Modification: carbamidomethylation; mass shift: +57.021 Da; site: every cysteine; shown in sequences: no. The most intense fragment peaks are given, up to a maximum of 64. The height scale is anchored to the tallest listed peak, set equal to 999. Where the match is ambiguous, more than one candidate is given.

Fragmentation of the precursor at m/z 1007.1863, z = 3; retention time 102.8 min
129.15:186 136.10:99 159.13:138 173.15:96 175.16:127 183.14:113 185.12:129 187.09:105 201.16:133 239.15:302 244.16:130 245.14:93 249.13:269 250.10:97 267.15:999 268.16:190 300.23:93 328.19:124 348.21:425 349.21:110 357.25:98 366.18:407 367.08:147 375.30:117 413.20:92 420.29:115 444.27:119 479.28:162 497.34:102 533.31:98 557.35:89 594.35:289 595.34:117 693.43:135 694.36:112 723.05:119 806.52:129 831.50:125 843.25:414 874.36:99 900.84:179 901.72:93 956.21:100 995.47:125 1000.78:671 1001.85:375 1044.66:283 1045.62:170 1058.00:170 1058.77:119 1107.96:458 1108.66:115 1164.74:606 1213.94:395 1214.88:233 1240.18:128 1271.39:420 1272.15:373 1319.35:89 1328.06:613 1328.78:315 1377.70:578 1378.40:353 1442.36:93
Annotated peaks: 175.16 (y1) | 239.15 (a2) | 244.16 (y2-18) | 249.13 (b2-18) | 267.15 (b2) | 348.21 (b3-18) | 366.18 (b3) | 367.08 (b3 iso1) | 420.29 (y4) | 479.28 (b4) | 533.31 (y5) | 594.35 (b5) | 595.34 (b5 iso1) | 693.43 (b6) | 806.52 (b7) | 831.50 (y8) | 843.25 (y16^2) | 874.36 (b16^2) | 900.84 (y17^2) | 1000.78 (y19^2) | 1044.66 (y10) | 1058.00 (y20^2) | 1107.96 (y21^2) | 1213.94 (y23^2) | 1271.39 (y24^2) | 1328.06 (y25^2) | 1377.70 (y26^2)
Best match: HEVLDVIVDAEDRNAAIDNVANLLGTSR - almost certain, 99%
Elemental formula: C127H211N39O46
Theoretical neutral mass: 3018.5370 Da
Matched intensity: 59%
Bonds covered: 16 of 27
Measured neutral mass: 3018.537 Da

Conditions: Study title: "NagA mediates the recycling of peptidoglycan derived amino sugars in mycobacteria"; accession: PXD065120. The biological source of the sample is Mycolicibacterium smegmatis. The sample: material: whole cells; medium: Middlebrook 7H9; time: mid-exponential phase (OD600 0.8); genotype: wild type. Proteins were proteolysed with trypsin. Recorded on Orbitrap Fusion. Fragment m/z values are accurate only to about 0.5.